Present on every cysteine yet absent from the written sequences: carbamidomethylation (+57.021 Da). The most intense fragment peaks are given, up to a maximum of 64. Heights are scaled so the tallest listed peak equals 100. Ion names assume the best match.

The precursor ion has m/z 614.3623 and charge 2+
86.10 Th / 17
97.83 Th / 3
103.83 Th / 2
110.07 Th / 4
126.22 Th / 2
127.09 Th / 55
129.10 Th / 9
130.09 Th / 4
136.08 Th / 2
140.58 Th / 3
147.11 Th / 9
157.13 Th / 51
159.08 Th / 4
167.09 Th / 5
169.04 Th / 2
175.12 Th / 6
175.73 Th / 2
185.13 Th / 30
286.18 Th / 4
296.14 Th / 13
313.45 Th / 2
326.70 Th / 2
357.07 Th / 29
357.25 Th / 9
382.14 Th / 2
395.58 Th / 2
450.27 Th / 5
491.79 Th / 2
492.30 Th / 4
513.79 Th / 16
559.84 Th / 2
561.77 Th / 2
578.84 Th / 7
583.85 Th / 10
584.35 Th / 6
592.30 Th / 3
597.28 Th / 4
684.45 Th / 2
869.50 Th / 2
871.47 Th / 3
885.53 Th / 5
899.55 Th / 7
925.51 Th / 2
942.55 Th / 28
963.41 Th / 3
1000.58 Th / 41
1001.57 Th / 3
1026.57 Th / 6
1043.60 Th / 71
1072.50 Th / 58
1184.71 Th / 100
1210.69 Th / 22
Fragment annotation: y9 at 1043.60; a2 at 157.13; b2 at 185.13; y8 at 942.55; Imm-L/I at 86.10; y9-NH3++ at 513.79; y3 at 357.25; y1 at 147.11; y1-H2O at 129.10; y10++ at 578.84; y9-NH3 at 1026.57; y7 at 885.53; y1-NH3 at 130.09; b3 at 286.18; b8 at 871.47; y5 at 684.45
Candidate: AITGSNK(carb)RPLK, leaning
Observed mass: 1226.710 Da

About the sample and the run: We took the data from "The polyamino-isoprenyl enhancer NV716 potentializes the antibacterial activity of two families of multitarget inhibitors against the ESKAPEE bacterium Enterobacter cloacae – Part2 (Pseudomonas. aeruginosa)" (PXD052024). The analysed material came from Pseudomonas aeruginosa BWHPSA046. Target proteins of the cyclophostin/cyclipostin analog inhibitor probe CyC32yne were captured from a total lysate of Pseudomonas aeruginosa PAO1 by click-chemistry activity-based protein profiling. Probe-treated lysate was compared with a DMSO control lysate by label-free proteomics. Sample details: strain: PAO1; material: total cell lysate; extract: streptavidin enrichment of desthiobiotin-clicked proteins. Digest: trypsin. Instrument used: Q Exactive Plus. Processing: isotope clusters collapsed and converted to charge 1; other peaks left as measured.